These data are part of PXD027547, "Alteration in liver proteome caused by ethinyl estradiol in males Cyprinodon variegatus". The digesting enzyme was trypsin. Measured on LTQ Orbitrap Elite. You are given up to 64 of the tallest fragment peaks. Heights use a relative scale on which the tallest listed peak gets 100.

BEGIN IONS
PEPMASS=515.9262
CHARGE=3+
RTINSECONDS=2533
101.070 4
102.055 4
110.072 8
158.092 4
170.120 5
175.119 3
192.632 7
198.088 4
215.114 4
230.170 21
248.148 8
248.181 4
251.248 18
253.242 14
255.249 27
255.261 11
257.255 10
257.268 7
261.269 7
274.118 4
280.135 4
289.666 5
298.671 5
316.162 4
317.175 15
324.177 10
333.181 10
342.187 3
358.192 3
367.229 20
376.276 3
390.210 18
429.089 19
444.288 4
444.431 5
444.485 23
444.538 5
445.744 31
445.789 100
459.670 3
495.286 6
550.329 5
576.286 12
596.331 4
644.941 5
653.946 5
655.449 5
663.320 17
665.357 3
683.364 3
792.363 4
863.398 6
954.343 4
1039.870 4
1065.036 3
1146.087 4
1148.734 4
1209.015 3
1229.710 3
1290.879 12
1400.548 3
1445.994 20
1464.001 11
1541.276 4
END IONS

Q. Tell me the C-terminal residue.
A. Arginine, R.

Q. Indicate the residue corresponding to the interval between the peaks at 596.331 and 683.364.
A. Gap of 87.033 observed, consistent with residue mass 87.032 for serine (S).

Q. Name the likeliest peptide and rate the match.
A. [TMT6plex]-HQTSAESWGTGR - 99%

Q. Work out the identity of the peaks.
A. imm Q = 101.070, imm E = 102.055, imm H = 110.072, y1-NH3 = 158.092, y1 = 175.119, y2-NH3 = 215.114, whole tag = 230.170, b2²⁺ = 248.148, y5-NH3²⁺ = 280.135, b3-H2O²⁺ = 289.666, b3²⁺ = 298.671, y3-NH3 = 316.162, b4-H2O²⁺ = 333.181, b4²⁺ = 342.187, b1 = 367.229, y4 = 390.210, b2 = 495.286, y5 = 576.286, b3 = 596.331, y6 = 663.320, b4-H2O = 665.357, b4 = 683.364, y7 = 792.363, y8 = 863.398

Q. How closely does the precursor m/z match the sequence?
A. Calculated m/z: 515.9251; error: +2.1 ppm.

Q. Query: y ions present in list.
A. y1, y4, y5, y6, y7 and y8.